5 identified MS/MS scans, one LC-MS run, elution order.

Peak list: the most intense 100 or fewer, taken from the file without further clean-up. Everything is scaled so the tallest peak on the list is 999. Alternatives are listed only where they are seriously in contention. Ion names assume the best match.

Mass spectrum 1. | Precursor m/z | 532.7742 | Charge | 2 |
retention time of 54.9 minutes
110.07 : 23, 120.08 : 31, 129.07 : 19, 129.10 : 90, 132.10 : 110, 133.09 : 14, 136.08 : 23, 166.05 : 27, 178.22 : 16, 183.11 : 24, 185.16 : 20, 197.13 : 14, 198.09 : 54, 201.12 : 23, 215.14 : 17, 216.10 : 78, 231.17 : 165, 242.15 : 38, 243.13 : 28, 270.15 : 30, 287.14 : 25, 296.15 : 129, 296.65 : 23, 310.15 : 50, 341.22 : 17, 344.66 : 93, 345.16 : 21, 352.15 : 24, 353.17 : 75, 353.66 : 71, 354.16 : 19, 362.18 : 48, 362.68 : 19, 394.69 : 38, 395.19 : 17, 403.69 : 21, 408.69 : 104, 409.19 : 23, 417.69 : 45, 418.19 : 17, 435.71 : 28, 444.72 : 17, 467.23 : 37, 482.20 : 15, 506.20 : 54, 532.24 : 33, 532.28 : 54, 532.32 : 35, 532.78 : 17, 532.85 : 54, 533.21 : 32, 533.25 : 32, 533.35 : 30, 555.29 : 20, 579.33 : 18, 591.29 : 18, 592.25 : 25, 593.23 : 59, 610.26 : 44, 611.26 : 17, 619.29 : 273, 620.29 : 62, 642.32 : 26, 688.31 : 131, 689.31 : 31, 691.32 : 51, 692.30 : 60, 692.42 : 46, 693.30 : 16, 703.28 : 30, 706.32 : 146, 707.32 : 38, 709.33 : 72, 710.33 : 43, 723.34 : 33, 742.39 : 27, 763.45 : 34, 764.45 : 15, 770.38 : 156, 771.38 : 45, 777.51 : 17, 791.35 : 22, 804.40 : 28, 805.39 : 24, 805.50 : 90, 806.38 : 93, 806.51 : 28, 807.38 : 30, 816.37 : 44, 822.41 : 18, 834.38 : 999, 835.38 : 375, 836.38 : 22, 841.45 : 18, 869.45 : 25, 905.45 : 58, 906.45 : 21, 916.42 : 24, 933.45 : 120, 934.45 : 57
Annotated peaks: 132.10 = y(1) +L; 231.17 = y(2) +V; 506.20 = b(4); 619.29 = b(5) +L; 310.15 = b(5)++; 706.32 = b(6) +S; 353.66 = b(6)++; 834.38 = b(7) +Q; 417.69 = b(7)++; 933.45 = b(8) +V; 467.23 = b(8)++; 341.22 = y(3)-H2O; 555.29 = b(5)-CH4SO; 642.32 = b(6)-CH4SO; 688.31 = b(6)-H2O; 344.66 = b(6)-H2O++; 770.38 = b(7)-CH4SO; 816.37 = b(7)-H2O; 408.69 = b(7)-H2O++; 869.45 = b(8)-CH4SO; 916.42 = b(8)-NH3; 591.29 = a(5); 806.38 = a(7); 905.45 = a(8); 183.11 = int SL-H2O; 198.09 = int SQ-H2O; 201.12 = int SL; 216.10 = int SQ; 345.16 = b(6)-H2O++ iso1; 354.16 = b(6)++ iso1; 409.19 = b(7)-H2O++ iso1; 418.19 = b(7)++ iso1; 620.29 = b(5) iso1; 689.31 = b(6)-H2O iso1; 707.32 = b(6) iso1; 771.38 = b(7)-CH4SO iso1; 807.38 = a(7) iso1; 835.38 = b(7) iso1; 836.38 = b(7) iso2; 906.45 = a(8) iso1; 934.45 = b(8) iso1
Candidates:
1. M[+15.9949]RDSLSQVL, near certain
Calculated mass: 1063.5332 Da
Error: +0.6 ppm
Order taken from the database: M1-S4

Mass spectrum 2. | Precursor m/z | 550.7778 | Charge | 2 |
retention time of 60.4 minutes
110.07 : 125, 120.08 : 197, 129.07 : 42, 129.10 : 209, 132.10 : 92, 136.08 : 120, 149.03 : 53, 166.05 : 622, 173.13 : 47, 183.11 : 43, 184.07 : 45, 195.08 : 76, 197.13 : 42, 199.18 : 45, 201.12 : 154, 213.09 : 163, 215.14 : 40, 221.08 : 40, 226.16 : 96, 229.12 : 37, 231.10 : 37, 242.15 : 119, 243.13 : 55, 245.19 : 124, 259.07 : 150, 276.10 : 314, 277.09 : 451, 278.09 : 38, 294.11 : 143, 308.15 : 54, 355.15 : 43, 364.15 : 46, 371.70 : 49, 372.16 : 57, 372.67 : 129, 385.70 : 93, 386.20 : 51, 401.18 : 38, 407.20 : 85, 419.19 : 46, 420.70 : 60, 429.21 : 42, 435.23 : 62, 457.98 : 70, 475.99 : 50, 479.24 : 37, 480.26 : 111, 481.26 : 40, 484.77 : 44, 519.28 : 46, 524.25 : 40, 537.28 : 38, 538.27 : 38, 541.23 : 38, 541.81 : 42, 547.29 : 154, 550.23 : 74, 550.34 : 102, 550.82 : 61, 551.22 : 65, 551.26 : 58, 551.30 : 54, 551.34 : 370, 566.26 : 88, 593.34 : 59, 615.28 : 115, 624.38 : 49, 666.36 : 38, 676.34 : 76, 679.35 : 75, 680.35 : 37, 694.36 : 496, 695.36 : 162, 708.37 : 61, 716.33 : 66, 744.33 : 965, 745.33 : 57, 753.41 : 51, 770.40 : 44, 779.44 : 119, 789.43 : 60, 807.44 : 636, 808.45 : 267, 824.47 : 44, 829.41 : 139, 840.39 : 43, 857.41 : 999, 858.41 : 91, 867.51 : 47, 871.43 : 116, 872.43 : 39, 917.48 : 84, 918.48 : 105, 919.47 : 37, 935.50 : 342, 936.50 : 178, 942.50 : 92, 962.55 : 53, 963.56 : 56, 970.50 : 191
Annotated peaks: 166.05 = y(1) +M[+15.9949]; 294.11 = y(2) +Q; 407.20 = y(3) +L; 226.16 = b(2) +KP; 547.29 = b(5) +SSF; 694.36 = b(6) +F; 807.44 = b(7) +L; 935.50 = b(8) +Q; 276.10 = y(2)-H2O; 277.09 = y(2)-NH3; 676.34 = b(6)-H2O; 789.43 = b(7)-H2O; 917.48 = b(8)-H2O; 918.48 = b(8)-NH3; 666.36 = a(6); 779.44 = a(7); 419.19 = int PSSF; 566.26 = int PSSFF; 679.35 = int PSSFFL; 120.08 = F immonium; 278.09 = y(2)-NH3 iso1; 680.35 = int PSSFFL iso1; 695.36 = b(6) iso1; 808.45 = b(7) iso1; 936.50 = b(8) iso1
Candidates:
1. KPSSFFLQM[+15.9949], near certain
Calculated mass: 1099.5372 Da
Error: +3.5 ppm
Order taken from the database: K1-P2, S3-F5

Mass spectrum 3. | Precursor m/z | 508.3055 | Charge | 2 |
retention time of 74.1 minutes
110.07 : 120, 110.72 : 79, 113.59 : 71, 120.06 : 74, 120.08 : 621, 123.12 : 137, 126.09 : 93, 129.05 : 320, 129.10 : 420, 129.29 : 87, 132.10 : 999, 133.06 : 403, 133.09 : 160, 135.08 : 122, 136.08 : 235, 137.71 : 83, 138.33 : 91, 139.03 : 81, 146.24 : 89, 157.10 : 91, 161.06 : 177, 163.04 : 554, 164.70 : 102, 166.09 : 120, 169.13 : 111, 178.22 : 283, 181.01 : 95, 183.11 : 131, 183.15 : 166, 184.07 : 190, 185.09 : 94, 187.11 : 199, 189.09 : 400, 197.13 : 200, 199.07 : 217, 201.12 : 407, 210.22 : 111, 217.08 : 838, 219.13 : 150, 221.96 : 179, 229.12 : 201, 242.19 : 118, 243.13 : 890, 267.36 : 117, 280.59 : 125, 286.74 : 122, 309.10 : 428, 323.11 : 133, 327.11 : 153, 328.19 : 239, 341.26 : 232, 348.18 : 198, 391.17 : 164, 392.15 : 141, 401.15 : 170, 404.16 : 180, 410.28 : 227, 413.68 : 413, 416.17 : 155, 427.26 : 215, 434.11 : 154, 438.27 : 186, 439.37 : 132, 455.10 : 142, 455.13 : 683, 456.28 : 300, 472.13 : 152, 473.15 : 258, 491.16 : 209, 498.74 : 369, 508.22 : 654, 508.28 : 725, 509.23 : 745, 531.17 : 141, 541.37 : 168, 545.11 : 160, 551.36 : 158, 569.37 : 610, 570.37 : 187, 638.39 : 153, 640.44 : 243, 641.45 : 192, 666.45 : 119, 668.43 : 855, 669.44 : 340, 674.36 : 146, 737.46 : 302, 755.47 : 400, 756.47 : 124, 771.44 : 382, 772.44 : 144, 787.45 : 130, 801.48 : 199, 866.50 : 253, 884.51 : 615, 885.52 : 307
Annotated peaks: 132.10 = y(1) +L; 348.18 = y(3) +SE; 242.19 = b(2) +KI; 341.26 = b(3) +V; 456.28 = b(4) +D; 569.37 = b(5) +L; 668.43 = b(6) +V; 755.47 = b(7) +S; 884.51 = b(8) +E; 243.13 = y(2)-H2O; 438.27 = b(4)-H2O; 551.36 = b(5)-H2O; 737.46 = b(7)-H2O; 866.50 = b(8)-H2O; 541.37 = a(5); 640.44 = a(6); 328.19 = int IVD; 427.26 = int VDLV; 570.37 = b(5) iso1; 641.45 = a(6) iso1; 669.44 = b(6) iso1; 756.47 = b(7) iso1; 885.52 = b(8) iso1
Candidates:
1. KIVDLVSEL, near certain
Calculated mass: 1014.5961 Da
Error: +0.3 ppm
Order taken from the database: K1-I2

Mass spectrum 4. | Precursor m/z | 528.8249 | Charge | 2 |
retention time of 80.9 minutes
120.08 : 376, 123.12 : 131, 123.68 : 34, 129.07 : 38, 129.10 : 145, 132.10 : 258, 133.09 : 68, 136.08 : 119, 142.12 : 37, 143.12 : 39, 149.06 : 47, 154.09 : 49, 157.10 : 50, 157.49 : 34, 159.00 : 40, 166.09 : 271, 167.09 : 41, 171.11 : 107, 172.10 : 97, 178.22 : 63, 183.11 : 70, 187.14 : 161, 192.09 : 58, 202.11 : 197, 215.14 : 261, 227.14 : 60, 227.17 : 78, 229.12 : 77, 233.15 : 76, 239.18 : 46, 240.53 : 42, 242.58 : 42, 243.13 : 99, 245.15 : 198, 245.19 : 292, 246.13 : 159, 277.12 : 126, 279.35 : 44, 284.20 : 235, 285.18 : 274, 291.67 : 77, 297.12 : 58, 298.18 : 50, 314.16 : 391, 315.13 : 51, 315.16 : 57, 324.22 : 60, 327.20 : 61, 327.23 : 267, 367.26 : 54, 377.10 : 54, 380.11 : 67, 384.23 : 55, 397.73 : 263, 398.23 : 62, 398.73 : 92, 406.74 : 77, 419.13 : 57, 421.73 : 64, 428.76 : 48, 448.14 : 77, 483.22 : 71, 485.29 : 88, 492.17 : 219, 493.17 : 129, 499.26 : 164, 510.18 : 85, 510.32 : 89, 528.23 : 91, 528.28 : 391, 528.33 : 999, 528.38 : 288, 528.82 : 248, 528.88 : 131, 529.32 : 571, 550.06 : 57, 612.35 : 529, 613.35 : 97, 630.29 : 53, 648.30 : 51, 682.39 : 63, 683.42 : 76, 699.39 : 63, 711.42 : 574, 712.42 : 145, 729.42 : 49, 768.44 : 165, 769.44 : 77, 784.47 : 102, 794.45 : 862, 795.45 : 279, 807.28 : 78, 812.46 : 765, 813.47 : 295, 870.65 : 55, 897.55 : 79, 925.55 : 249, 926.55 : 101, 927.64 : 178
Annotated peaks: 132.10 = y(1) +L; 245.19 = y(2) +L; 384.23 = b(3) +NRI; 499.26 = b(4) +D; 612.35 = b(5) +I; 711.42 = b(6) +V; 812.46 = b(7) +T; 406.74 = b(7)++; 925.55 = b(8) +L; 227.17 = y(2)-H2O; 794.45 = b(7)-H2O; 397.73 = b(7)-H2O++; 683.42 = a(6); 784.47 = a(7); 897.55 = a(8); 398.23 = b(7)-H2O++ iso1; 613.35 = b(5) iso1; 712.42 = b(6) iso1; 795.45 = b(7)-H2O iso1; 813.47 = b(7) iso1; 926.55 = b(8) iso1
Candidates:
1. NRIDIVTLL, near certain
Calculated mass: 1055.6339 Da
Error: +1.3 ppm
Order taken from the database: N1-I3

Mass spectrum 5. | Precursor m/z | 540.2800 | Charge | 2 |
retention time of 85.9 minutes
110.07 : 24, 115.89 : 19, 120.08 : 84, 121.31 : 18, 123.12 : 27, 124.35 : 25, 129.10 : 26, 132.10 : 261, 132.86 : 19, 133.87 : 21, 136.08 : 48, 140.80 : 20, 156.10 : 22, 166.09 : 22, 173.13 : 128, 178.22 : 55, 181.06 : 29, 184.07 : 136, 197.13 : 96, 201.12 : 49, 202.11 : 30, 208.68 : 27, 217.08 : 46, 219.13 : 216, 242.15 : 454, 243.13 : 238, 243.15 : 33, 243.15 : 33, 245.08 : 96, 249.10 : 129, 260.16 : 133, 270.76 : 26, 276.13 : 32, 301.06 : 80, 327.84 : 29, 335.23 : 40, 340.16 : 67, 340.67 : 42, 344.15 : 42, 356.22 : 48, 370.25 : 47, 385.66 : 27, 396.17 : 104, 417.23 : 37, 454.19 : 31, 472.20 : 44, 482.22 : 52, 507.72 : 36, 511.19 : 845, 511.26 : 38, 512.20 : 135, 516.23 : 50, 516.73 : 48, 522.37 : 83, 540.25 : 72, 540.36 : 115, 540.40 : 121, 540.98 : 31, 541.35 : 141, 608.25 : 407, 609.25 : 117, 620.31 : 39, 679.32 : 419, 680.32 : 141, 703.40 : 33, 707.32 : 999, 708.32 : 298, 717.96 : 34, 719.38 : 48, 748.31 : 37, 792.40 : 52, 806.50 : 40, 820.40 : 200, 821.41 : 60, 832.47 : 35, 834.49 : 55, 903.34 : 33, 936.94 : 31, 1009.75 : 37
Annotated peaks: 132.10 = y(1) +L; 260.16 = y(2) +Q; 249.10 = b(2) +[-17.0265]-QH; 396.17 = b(3) +F; 511.19 = b(4) +D; 608.25 = b(5) +P; 707.32 = b(6) +V; 820.40 = b(7) +I; 242.15 = y(2)-H2O; 243.13 = y(2)-NH3; 356.22 = y(3)-NH3; 679.32 = a(6); 792.40 = a(7); 197.13 = int PV; 110.07 = H immonium; 120.08 = F immonium; 243.15 = y(2)-H2O iso1; 512.20 = b(4) iso1; 609.25 = b(5) iso1; 680.32 = a(6) iso1; 708.32 = b(6) iso1
Candidates:
1. [-17.0265]-QHFDPVIQL, near certain
Calculated mass: 1078.5447 Da
Error: +0.6 ppm
Order taken from the database: Q1-H2

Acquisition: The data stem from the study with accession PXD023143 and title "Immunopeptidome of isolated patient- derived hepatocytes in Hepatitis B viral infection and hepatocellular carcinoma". The biological material was derived from Homo sapiens. Recorded for this sample: extract: HLA-I bound peptides (immunoprecipitation). Protease digestion: not performed. Spectra from Orbitrap Fusion Lumos, fragmentation method HCD.